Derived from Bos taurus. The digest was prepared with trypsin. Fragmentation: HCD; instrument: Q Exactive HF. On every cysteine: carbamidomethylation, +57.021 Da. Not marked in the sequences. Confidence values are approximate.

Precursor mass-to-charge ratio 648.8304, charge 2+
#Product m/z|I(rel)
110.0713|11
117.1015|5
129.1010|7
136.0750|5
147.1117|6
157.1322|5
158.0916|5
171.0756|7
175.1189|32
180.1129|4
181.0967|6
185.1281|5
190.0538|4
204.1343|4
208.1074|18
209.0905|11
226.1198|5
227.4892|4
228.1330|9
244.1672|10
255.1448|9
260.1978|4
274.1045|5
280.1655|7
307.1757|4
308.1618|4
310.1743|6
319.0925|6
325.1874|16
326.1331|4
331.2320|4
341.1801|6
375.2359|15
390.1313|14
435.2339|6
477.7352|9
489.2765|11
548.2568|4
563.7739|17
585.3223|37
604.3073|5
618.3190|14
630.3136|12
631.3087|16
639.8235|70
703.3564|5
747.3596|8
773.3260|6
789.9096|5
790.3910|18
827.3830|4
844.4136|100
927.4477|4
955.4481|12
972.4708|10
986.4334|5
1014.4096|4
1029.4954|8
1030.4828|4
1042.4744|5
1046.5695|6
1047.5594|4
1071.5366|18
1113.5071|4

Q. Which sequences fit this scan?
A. QPVQPEESQVR (high)

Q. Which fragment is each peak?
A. 175.1189: y1 +R, 489.2765: y4 +SQV, 618.3190: y5 +E, 747.3596: y6 +E, 844.4136: y7 +P, 972.4708: y8 +Q, 1071.5366: y9 +V, 226.1198: b2 +QP, 325.1874: b3 +V, 158.0916: y1-NH3, 827.3830: y7-NH3, 955.4481: y8-NH3, 477.7352: y8-H2O²⁺, 208.1074: b2-H2O, 209.0905: b2-NH3, 307.1757: b3-H2O, 308.1618: b3-NH3, 435.2339: b4-H2O, 639.8235: precursor-H2O²⁺, 228.1330: internal VQ